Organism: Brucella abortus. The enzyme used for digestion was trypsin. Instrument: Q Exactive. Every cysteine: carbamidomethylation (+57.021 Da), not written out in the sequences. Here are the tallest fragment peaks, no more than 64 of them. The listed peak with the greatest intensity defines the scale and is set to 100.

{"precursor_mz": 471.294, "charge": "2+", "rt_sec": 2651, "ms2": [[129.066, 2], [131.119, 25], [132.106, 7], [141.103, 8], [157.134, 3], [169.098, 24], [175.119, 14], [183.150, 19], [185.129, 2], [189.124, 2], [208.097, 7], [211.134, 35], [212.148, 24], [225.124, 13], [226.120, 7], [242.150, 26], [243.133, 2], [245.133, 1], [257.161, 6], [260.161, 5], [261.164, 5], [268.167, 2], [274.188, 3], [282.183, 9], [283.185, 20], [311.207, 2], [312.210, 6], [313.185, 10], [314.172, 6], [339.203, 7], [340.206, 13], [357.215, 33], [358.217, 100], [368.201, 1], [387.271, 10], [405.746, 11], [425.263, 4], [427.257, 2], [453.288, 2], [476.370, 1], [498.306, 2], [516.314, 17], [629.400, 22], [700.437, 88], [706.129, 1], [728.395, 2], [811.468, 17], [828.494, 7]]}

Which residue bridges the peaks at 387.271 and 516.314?
Gap of 129.043 observed, consistent with residue mass 129.043 for glutamate (E).

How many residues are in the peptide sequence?
Residue count: 8.

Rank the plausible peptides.
1. LQAIEIVR 99%

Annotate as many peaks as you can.
175.119 y1; 274.188 y2; 387.271 y3; 516.314 y4; 629.400 y5; 700.437 y6; 828.494 y7; 242.150 b2; 313.185 b3; 257.161 y2-NH3; 498.306 y4-H2O; 811.468 y7-NH3; 405.746 y7-H2O²⁺; 225.124 b2-NH3; 314.172 internal-AIE; 427.257 internal-AIEI

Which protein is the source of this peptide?
Excinuclease ABC subunit A (BruAb1_0841, Q57DS6), residues 129 to 136.

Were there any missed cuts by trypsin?
No.

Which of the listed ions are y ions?
y1, y2, y3, y4, y5, y6 and y7.